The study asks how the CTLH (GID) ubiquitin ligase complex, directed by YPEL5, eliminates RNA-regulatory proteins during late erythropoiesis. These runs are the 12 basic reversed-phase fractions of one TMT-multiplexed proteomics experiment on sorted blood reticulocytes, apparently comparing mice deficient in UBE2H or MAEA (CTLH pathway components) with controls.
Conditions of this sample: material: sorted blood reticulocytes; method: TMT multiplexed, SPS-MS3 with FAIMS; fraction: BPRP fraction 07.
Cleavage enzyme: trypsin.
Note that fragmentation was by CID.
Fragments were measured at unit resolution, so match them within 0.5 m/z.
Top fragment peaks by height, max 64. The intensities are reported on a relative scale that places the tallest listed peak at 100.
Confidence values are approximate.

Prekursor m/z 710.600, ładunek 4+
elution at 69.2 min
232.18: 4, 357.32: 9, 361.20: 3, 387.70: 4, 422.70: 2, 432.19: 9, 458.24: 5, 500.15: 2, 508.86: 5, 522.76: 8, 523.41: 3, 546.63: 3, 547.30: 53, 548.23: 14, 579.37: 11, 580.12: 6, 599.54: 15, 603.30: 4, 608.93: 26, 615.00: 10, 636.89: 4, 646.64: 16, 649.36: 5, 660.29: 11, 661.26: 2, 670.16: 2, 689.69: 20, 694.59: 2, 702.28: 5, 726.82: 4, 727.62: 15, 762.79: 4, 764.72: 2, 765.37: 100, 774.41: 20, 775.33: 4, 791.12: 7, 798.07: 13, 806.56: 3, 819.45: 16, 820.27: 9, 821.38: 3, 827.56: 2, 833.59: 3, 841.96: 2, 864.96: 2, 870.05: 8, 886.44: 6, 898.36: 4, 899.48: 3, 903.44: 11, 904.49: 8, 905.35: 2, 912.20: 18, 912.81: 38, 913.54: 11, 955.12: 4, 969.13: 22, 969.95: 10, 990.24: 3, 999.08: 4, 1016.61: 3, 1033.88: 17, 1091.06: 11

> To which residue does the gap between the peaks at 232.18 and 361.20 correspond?
A difference of 129.02 is observed; it matches glutamate (E), residue mass 129.04.

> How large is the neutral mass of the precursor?
Neutral mass = 4 × (m/z − 1.00728) = 2838.371 Da.

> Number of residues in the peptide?
23 amino acid residues.

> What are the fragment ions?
{"y_2": 232.18, "y_3": 361.20, "y_4": 432.19, "y_5": 547.30, "y_6": 660.29, "y_7": 774.41, "y_7 2+": 387.70, "y_8": 903.44, "y_9": 1016.61, "y_12 2+": 694.59, "y_13 2+": 762.79, "y_14 2+": 806.56, "y_15 2+": 841.96, "y_16 3+": 599.54, "b_4 2+": 357.32, "b_5 2+": 422.70, "b_6 2+": 458.24, "b_7 2+": 522.76, "b_8 2+": 579.37, "b_9 2+": 615.00, "b_11 2+": 726.82, "b_12 2+": 791.12, "b_13 2+": 819.45, "b_14 2+": 912.81, "b_14 3+": 608.93, "b_15 2+": 969.13, "b_15 3+": 646.64, "b_16 2+": 1033.88, "b_16 3+": 689.69, "b_18 3+": 765.37, "y_8-NH3": 886.44, "y_5 13C": 548.23, "y_6 13C": 661.26, "y_7 13C": 775.33}

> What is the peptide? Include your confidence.
- (+229.16)-HQAFMAELASHQGWLENIDAEGR (99%)

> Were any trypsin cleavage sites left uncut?
No missed cleavages.

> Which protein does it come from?
Spectrin beta chain, erythrocytic (Sptb, P15508, Mus musculus), residues 1307 to 1329.

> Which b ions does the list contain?
b4, b5, b6, b7, b8, b9, b11, b12, b13, b14, b15, b16 and b18.